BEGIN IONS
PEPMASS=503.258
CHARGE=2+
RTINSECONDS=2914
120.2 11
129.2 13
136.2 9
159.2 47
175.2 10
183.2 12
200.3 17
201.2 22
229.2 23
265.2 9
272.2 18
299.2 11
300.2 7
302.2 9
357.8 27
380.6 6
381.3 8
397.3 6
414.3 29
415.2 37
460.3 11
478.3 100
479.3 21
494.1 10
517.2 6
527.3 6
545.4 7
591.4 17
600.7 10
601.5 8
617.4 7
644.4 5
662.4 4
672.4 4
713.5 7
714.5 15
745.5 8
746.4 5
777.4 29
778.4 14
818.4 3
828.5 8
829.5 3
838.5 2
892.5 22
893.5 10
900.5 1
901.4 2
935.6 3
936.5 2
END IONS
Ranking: {"IDWIPSM[+15.9949]K": "99%"}
Modifications: oxidation on M7 | Molecular formula: C46H72N10O13S | Cleavages seen: 5 of 7 | Order not fixed by the main ion series: S6-K8
Ions assigned: 478.3 [y4] | 159.2 [imm. W] | 415.2 [b3] | 777.4 [y6] | 229.2 [b2] | 892.5 [y7] | 201.2 [a2] | 479.3 [y4 isotope] | 591.4 [y5] | 778.4 [y6 isotope] | 129.2 [y1-H2O] | 460.3 [y4-H2O] | 893.5 [y7 isotope] | 381.3 [y3] | 397.3 [b3-H2O]

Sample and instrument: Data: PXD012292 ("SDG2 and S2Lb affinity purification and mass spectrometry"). The sample is from Arabidopsis thaliana. The sample: material: seedlings; time: 10 days old. The proteins were cleaved with trypsin. Instrument used: Orbitrap Fusion. Expect fragment mass errors of up to 0.5 m/z.